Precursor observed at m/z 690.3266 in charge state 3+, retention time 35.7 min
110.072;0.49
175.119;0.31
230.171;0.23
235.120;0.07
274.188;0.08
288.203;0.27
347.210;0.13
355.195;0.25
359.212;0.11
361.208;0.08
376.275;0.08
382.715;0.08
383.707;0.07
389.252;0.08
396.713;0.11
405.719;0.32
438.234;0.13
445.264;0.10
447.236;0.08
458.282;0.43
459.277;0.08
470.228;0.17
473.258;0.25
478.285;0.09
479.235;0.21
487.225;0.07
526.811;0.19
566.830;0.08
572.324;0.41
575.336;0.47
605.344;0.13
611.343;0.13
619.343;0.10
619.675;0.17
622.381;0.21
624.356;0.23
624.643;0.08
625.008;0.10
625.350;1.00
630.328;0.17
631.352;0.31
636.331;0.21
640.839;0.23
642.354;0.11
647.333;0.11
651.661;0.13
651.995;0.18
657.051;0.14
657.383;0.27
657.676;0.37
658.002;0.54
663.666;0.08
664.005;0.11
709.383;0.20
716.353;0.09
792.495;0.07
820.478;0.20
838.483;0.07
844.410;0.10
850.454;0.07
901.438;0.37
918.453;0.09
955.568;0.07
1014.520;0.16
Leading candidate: (+229.16)-NEVHTM(+15.99)LGQS(+79.97)TEEIR (confidence 95%)
Mods: a TMT 6/10/11-plex tag on the N-terminus, oxidation on M6 and phosphorylation on S10
Molecular formula: C79[13C]4H139N23[15N]O33PS
Calculated monoisotopic mass: 2067.9499 Da
Mass error: +3.9 ppm
Intensity explained: 34%
Bonds covered: 8 of 14
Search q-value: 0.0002
From protein: Apolipoprotein E (Apoe, P08226)
Neutral mass: 2067.958 Da
Interpreted peaks: {"175.119": "y1", "288.203": "y2", "647.333": "y5", "473.258": "b2", "572.324": "b3", "709.383": "b4", "355.195": "b4^2+", "405.719": "b5^2+", "479.235": "b6^2+", "716.353": "y6-H3PO4", "844.410": "y7-H3PO4", "901.438": "y8-H3PO4", "1014.520": "y9-H3PO4", "396.713": "b5-H2O^2+", "470.228": "b6-H2O^2+", "445.264": "a2", "110.072": "imm. H", "230.171": "whole tag"}

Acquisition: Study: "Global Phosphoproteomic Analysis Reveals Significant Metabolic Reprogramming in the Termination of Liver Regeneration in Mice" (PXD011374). The sample is from Mus musculus. Recorded for this sample: material: liver; extract: phosphopeptides (IMAC enrichment). The protease here was trypsin. Mass spectrometer Q Exactive Plus, fragmentation HCD.